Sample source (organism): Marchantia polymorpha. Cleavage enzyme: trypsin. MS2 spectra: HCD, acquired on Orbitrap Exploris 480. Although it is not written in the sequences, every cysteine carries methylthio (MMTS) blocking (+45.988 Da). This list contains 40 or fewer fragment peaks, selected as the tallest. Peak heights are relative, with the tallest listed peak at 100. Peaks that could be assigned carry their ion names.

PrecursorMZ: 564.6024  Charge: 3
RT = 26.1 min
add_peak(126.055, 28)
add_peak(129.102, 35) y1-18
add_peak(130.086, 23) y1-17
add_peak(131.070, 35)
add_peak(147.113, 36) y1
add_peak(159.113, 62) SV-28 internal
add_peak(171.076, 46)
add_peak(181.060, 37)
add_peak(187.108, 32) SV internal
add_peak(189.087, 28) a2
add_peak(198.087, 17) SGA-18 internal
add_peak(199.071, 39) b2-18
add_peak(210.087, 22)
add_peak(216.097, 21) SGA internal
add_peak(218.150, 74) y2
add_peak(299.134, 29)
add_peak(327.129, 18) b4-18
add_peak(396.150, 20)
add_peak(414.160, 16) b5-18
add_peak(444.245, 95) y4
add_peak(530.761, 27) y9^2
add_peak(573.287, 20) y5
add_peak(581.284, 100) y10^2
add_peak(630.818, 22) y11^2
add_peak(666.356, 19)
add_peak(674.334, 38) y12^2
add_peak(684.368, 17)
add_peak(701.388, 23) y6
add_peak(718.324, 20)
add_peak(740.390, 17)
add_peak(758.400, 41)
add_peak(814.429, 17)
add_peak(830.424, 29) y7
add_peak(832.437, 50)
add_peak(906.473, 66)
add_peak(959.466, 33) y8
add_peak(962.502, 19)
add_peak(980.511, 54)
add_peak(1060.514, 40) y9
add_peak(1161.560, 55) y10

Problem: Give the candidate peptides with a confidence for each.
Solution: ESGASVTTEEKEPEAK
Certainty: 99%
Alternatives: nothing close